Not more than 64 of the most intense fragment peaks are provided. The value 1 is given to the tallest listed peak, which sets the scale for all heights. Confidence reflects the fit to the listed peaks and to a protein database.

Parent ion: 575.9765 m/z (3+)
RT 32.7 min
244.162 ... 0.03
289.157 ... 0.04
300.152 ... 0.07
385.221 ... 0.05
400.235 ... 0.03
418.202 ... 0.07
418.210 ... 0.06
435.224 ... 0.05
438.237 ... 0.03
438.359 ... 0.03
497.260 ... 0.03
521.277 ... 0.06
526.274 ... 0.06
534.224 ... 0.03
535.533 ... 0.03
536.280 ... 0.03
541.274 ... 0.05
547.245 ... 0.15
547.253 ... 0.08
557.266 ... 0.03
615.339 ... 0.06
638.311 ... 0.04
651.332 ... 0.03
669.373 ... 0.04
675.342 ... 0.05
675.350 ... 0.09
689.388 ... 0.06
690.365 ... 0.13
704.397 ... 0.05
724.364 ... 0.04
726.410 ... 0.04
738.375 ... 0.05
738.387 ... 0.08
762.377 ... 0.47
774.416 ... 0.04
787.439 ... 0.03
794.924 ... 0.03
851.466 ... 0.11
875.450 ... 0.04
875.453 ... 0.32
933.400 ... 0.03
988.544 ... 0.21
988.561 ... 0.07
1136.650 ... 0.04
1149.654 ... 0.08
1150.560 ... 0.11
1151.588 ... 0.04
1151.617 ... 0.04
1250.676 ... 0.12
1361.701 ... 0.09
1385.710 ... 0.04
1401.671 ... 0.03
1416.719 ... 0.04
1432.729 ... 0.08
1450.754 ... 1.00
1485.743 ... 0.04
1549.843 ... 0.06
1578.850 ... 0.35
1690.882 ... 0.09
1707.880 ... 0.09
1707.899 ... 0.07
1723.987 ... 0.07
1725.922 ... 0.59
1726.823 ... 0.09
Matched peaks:
| m/z | ion |
|---|---|
| 1450.75 | y13 |
| 1725.92 | parent |
| 762.38 | y7 |
| 1578.85 | y14 |
| 875.45 | y8 |
| 988.54 | y9 |
| 547.25 | y5 |
| 690.37 | y12++ |
| 1250.68 | y11 |
| 851.47 | b7 |
| 1361.70 | y12-H2O |
| 1432.73 | y13-H2O |
| 738.39 | b6 |
| 418.20 | y4 |
| 675.34 | y6 |
| 1151.62 | y10 |
| 289.16 | y3 |
| 438.24 | y8++ |
Candidate sequences:
1) FKAEVYILSKEEGGR | confident
PTMs: none
Chemical formula: C78H124N20O24
Theoretical neutral mass: 1724.9097 Da
Share of listed intensity explained: 62%
Bond coverage: 12 of 14
Protein: Elongation factor Tu (tuf, A0A3M7TJ53)
Location: 306-320
Measured neutral mass: 1724.908 Da
Order not shown by the fragments: G13-R15

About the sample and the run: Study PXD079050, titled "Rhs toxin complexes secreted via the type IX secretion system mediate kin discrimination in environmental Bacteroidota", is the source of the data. Sample origin: Chryseobacterium nematophagum. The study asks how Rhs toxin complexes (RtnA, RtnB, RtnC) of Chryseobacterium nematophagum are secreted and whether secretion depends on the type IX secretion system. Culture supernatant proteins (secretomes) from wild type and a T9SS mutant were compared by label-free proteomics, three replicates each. The sample: material: culture supernatant (secreted proteins); time: overnight culture; extract: TCA precipitation. Digestion of the proteins employed trypsin. Which instrument? timsTOF HT.